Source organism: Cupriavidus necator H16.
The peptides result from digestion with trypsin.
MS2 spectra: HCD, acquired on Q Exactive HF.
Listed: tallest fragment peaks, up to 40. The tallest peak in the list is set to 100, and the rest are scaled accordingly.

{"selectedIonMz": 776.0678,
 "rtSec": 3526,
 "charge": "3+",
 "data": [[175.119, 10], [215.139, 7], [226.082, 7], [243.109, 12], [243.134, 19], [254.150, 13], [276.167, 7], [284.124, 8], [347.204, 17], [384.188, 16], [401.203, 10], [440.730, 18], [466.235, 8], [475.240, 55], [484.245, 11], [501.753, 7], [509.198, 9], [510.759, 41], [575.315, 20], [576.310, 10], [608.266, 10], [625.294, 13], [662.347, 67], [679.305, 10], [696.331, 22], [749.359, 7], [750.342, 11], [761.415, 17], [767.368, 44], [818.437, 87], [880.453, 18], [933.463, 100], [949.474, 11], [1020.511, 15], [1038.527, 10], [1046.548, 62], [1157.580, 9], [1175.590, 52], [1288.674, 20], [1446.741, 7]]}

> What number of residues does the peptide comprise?
Its length is 23 residues.

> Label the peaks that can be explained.
175.12	y(1) +R
276.17	y(2) +T
347.20	y(3) +A
575.32	y(5) +VE
662.35	y(6) +S
761.42	y(7) +V
818.44	y(8) +G
933.46	y(9) +D
1046.55	y(10) +I
1175.59	y(11) +E
1288.67	y(12) +L
1446.74	y(14) +SA
243.11	b(2) +QN
625.29	b(6)
696.33	b(7) +A
767.37	b(8) +A
880.45	b(9) +L
1038.53	b(11) +SA
1157.58	y(11)-H2O
226.08	b(2)-NH3
509.20	b(5)-NH3
608.27	b(6)-NH3
679.31	b(7)-NH3
749.36	b(8)-H2O
750.34	b(8)-NH3
949.47	b(10)-H2O
1020.51	b(11)-H2O
215.14	internal LE-CO
243.13	internal LE
284.12	internal PAD
401.20	internal SALE

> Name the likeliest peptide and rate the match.
1. QNPADVAALSALEIDGVSVEATR 99%

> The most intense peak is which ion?
The signal at m/z 933.463 corresponds to y(9), namely the last 9 residues (DGVSVEATR), charge 1+.